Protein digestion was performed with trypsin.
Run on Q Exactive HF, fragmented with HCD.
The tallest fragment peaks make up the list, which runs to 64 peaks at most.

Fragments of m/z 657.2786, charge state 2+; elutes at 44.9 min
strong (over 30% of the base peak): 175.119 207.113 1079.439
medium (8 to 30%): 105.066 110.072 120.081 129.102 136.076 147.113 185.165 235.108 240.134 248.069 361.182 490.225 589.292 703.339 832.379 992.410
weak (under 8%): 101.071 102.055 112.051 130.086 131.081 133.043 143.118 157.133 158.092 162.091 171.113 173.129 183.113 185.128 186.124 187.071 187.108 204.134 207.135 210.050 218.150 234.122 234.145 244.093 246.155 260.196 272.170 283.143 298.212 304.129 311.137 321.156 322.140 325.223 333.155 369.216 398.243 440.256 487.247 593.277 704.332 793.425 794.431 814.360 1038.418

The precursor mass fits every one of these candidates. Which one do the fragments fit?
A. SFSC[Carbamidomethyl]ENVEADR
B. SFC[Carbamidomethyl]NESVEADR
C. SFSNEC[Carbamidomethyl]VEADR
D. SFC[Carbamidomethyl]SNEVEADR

SFSC[Carbamidomethyl]ENVEADR, candidate A.

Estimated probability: 0.99
Marked peaks: 175.119 (y1) | 361.182 (y3) | 490.225 (y4) | 589.292 (y5) | 703.339 (y6) | 832.379 (y7) | 992.410 (y8) | 1079.439 (y9) | 235.108 (b2) | 322.140 (b3) | 158.092 (y1-NH3) | 304.129 (b3-H2O) | 207.113 (a2) | 187.071 (int. AD) | 244.093 (int. EN) | 248.069 (int. SC[Carbamidomethyl]) | 102.055 (imm(E)) | 120.081 (imm(F)) | 133.043 (imm(C(cam)))